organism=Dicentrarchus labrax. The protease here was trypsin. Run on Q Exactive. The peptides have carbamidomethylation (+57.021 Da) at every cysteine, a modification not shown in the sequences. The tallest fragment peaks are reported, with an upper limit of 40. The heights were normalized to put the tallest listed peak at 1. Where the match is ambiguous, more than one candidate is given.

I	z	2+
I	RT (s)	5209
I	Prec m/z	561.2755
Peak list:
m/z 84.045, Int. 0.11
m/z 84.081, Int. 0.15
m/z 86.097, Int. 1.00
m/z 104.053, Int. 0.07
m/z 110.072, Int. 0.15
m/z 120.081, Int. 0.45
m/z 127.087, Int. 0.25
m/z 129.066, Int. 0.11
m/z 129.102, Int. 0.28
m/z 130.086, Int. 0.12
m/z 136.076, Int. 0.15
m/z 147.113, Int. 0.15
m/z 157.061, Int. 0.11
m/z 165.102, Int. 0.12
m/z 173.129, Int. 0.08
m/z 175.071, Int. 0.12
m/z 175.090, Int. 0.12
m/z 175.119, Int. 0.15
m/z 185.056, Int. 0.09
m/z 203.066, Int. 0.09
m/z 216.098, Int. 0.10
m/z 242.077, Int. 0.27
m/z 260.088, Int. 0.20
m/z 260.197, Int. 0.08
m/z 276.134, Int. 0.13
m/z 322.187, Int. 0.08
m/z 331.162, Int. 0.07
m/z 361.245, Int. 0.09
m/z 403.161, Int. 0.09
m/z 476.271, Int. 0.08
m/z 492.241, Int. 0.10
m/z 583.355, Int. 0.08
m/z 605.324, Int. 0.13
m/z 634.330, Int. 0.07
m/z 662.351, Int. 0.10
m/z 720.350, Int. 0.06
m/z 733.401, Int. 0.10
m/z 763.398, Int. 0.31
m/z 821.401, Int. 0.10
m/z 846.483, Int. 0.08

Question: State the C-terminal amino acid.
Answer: K, lysine.

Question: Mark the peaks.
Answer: 84.081 = imm. K-NH3; 86.097 = imm. L/I; 129.102 = y1-H2O+; 130.086 = y1-NH3+; 147.113 = y1+; 175.071 = a2+; 185.056 = b2-H2O+; 203.066 = b2+; 242.077 = b3-H2O+; 260.088 = b3+; 260.197 = y2+; 361.245 = y3+; 403.161 = int. TWD; 476.271 = y4+; 662.351 = y5+; 763.398 = y6+

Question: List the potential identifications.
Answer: N[Deamidated]SGVTWDTLK (very high)

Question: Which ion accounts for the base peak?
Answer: m/z 86.097 is identified as imm. L/I, representing the immonium ion of leucine or isoleucine.